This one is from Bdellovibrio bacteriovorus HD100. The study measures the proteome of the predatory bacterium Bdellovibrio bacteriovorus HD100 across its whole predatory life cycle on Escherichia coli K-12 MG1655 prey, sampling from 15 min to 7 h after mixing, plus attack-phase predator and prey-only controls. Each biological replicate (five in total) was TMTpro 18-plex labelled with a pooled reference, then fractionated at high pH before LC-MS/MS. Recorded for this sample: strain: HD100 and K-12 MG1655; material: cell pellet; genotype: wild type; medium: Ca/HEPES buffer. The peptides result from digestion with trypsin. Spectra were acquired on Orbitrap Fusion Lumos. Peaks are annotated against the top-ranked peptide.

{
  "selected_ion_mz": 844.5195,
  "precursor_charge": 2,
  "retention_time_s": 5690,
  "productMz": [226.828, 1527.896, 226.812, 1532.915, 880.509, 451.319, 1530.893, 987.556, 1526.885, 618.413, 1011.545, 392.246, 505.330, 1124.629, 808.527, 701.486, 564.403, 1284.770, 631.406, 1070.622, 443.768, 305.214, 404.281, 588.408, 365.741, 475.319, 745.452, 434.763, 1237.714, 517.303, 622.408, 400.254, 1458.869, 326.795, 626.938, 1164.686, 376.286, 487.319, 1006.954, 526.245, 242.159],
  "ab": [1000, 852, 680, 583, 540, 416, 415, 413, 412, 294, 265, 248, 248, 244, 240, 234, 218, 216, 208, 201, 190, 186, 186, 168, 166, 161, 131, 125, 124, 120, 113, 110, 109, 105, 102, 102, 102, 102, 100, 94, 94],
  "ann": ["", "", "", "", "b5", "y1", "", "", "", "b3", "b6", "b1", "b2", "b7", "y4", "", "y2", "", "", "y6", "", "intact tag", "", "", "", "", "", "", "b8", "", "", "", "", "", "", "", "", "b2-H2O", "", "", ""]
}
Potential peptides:
- (+304.21)-SLLFDMLLK(+304.21), secure
Molecular formula: C67[13C]14H136N12[15N]4O19S
Precursor mass error: +0.3 ppm
Bond coverage: 7 of 8
Taxon: Bdellovibrio bacteriovorus
Observed mass: 1687.024 Da
Stretches of unproven order: F4-D5